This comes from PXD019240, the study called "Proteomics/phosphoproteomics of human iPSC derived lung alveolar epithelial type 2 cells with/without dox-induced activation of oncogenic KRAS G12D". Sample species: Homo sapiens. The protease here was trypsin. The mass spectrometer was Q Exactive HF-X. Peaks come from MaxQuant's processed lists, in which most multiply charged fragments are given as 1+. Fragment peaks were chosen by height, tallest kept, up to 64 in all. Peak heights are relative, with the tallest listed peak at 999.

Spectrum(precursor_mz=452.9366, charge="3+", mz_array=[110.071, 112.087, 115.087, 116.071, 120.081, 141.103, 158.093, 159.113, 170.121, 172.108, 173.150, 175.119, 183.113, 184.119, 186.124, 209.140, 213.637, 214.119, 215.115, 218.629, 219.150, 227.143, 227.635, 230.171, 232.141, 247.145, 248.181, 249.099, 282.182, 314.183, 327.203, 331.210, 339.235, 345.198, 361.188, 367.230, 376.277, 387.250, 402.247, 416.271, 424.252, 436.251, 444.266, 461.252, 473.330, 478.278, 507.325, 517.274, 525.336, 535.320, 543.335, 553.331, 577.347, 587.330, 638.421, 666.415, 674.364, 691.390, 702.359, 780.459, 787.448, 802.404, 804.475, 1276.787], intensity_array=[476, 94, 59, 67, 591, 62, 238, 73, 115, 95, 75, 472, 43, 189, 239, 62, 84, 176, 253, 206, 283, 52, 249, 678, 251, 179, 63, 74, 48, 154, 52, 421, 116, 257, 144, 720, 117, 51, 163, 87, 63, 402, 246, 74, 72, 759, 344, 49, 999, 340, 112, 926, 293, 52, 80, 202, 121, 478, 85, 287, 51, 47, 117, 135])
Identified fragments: 175.12 is y1, 232.14 is y2, 331.21 is y3, 478.28 is y4, 577.35 is y5, 691.39 is y6, 804.48 is y7, 367.23 is b1, 184.12 is b1++, 227.64 is b2++, 553.33 is b3, 666.42 is b4, 780.46 is b5, 158.09 is y1-NH3, 215.12 is y2-NH3, 314.18 is y3-NH3, 461.25 is y4-NH3, 674.36 is y6-NH3, 787.45 is y7-NH3, 436.25 is b2-H2O, 218.63 is b2-H2O++, 535.32 is b3-H2O, 339.24 is a1, 525.34 is a3, 638.42 is a4, 186.12 is internal NV-CO, 214.12 is internal NV, 219.15 is internal VF-CO, 247.15 is internal VF, 327.20 is internal VIN, 361.19 is internal NVF, 110.07 is Imm-H, 112.09 is Imm-R-NH3, 120.08 is Imm-F, 230.17 is cleaved tag
Proposed sequence: [+229.1629]-HSVINVFVGR
Certainty: confident, 99%
Competing matches: none
Mods: a TMT 6/10/11-plex tag on the N-terminus
Formula: C59[13C]4H102N17[15N]O15
Precursor mass error: +0.2 ppm
Matched intensity: 80%
Protein: NHS-like protein 1 (NHSL1, Q5SYE7)
Residues: 638-647
Protein's organism: Homo sapiens
Order not fixed by the main ion series: none